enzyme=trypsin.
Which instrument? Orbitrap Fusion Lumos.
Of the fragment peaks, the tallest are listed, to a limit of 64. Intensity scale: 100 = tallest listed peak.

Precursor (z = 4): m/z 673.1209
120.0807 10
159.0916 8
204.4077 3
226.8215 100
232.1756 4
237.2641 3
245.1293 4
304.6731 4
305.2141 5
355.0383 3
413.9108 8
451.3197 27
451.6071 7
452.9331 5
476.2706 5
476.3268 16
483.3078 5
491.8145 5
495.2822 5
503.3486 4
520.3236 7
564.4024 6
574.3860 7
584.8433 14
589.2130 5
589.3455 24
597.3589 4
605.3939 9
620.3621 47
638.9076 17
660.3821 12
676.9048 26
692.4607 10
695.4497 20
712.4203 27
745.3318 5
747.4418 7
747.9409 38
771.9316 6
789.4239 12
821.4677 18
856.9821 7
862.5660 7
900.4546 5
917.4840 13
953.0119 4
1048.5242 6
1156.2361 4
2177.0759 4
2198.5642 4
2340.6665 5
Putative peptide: [TMTpro]-GTSK[TMTpro]GEAIAAFMQEAPFIGR
Probability correct: 99%
Calculated monoisotopic mass: 2688.4555 Da
Matched intensity: 45%
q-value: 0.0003
Neutral mass: 2688.454 Da
Annotation:
  589.3455 y5
  660.3821 y6
  789.4239 y7
  917.4840 y8
  1048.5242 y9
  491.8145 b4^2+
  520.3236 b5^2+
  584.8433 b6^2+
  620.3621 b7^2+
  676.9048 b8^2+
  712.4203 b9^2+
  747.9409 b10^2+
  821.4677 b11^2+
  900.4546 y8-NH3
  245.1293 internal PF
  120.0807 imm. F
  305.2141 whole tag